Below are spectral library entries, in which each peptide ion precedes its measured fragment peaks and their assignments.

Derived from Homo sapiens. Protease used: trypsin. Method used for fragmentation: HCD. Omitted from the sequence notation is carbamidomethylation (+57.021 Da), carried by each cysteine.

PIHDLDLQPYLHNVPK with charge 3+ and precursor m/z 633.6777
[
101.072 (100) imm Q
102.055 (28)
110.072 (67) imm H
120.081 (85)
129.103 (54) y1-H2O
130.065 (40)
130.087 (31) y1-NH3
136.076 (54) imm Y
147.113 (39) y1
159.092 (20)
159.113 (21)
169.097 (15)
175.119 (33)
183.113 (16)
183.149 (44) a2
187.107 (14)
197.129 (17)
200.139 (18)
201.124 (29)
215.139 (17)
217.082 (57)
226.155 (17) y2-H2O
228.134 (30)
229.117 (18)
233.128 (22)
244.166 (83) y2
245.077 (42)
253.093 (20)
267.149 (30)
272.125 (17)
346.175 (31) b6++
351.179 (17) HNV internal
373.136 (50)
388.718 (14)
411.230 (19)
450.247 (25)
463.235 (21) b4
463.787 (24)
481.206 (25) HDLD internal
484.273 (40) y8++
493.259 (15)
501.774 (21)
563.336 (18)
563.631 (15) y14+++
594.331 (18) y5
625.308 (18) PYLHN internal
650.366 (38)
691.341 (63) b6
707.418 (16) y6
724.380 (43) PYLHNV internal
726.118 (14)
736.320 (24)
779.406 (67)
792.869 (16)
804.426 (48) b7
870.488 (17) y7
892.493 (48)
900.904 (22)
926.570 (32)
932.485 (23) b8
967.536 (72) y8
974.507 (21)
1020.539 (19)
1094.493 (24)
]
Estimated probability: 99%